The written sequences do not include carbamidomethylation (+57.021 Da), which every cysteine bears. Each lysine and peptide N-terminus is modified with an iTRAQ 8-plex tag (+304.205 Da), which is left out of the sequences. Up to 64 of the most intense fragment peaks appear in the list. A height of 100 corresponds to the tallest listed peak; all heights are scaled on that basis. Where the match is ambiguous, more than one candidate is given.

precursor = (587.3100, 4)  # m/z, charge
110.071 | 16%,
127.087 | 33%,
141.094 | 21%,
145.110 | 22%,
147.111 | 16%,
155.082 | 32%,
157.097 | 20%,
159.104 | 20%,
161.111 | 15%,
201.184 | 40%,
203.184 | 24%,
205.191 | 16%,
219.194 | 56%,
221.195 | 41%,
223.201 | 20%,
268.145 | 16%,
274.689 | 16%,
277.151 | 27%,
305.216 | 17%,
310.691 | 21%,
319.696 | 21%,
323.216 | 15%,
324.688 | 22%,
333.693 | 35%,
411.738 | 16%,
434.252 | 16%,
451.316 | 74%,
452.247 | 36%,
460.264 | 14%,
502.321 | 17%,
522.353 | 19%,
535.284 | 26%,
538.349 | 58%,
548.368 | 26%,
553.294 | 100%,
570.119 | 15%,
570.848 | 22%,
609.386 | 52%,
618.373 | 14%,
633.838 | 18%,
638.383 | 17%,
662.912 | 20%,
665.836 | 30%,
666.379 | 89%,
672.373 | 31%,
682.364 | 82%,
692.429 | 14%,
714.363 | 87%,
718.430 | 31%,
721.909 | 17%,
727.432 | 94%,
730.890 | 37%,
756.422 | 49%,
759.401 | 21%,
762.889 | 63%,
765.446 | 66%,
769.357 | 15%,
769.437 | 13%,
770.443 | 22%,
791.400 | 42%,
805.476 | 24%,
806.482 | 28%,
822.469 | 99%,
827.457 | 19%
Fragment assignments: y1+ +K = 451.316 | y2+ +S = 538.349 | y3+ +A = 609.386 | y4+ +M(+15.99) = 756.422 | y5+ +A = 827.457 | y10++ = 665.836 | y11++ +P = 714.363 | y12++ +P = 762.889 | y13++ +G = 791.400 | b1+ +M(+15.99) = 452.247 | b2+ +T = 553.294 | b3+ +L = 666.379 | b4+ +V = 765.446 | b5+ +G = 822.469 | y4-CH4SO+ = 692.429 | y10-CH4SO++ = 633.838 | y11-CH4SO++ = 682.364 | y12-CH4SO++ = 730.890 | y13-CH4SO++ = 759.401 | b2-H2O+ = 535.284 | a3+ = 638.383 | internal GP-CO = 127.087 | internal GP = 155.082 | internal VG = 157.097 | intact tag = 305.216
Proposed peptides:
* M(+15.99)TLVGPPPSAM(+15.99)TAM(+15.99)ASK (75%)
* M(+15.99)TLVGPPP(+15.99)SAMTAM(+15.99)ASK (15%)
* M(+15.99)TLVGPP(+15.99)PSAMTAM(+15.99)ASK (5%)
Neutral mass: 2345.211 Da

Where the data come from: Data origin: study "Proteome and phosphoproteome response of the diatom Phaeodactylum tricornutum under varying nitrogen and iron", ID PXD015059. Species of origin: Phaeodactylum tricornutum. Sample conditions: material: cells; fraction: fraction 1. Spectra were acquired on LTQ Orbitrap Velos.